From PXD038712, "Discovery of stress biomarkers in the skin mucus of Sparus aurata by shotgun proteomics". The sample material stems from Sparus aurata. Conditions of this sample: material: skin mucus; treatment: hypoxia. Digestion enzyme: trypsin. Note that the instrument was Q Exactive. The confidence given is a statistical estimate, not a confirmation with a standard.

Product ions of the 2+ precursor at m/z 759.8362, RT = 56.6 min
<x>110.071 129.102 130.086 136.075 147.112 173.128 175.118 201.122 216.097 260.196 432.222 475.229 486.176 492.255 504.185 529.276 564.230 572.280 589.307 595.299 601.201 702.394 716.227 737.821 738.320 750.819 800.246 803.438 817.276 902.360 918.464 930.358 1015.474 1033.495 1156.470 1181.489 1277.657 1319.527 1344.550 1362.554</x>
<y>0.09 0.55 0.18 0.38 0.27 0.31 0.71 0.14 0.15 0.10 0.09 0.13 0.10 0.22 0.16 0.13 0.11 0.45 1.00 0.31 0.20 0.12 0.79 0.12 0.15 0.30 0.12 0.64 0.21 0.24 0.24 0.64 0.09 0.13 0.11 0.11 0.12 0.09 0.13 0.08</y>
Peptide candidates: {"C(pyrocam)GERDDTLPPGYR": "fair"}
Assigned peaks:
| m/z | ion |
|---|---|
| 136.075 | imm Y |
| 175.118 | y1 |
| 475.229 | y4-NH3 |
| 486.176 | b4 |
| 492.255 | y4 |
| 572.280 | y5-NH3 |
| 589.307 | y5 |
| 595.299 | y10^2+ |
| 601.201 | b5 |
| 702.394 | y6 |
| 716.227 | b6 |
| 800.246 | b7-NH3 |
| 803.438 | y7 |
| 817.276 | b7 |
| 902.360 | a8 |
| 918.464 | y8 |
| 930.358 | b8 |
| 1015.474 | y9-H2O |
| 1033.495 | y9 |
| 1181.489 | b11 |
| 1344.550 | b12 |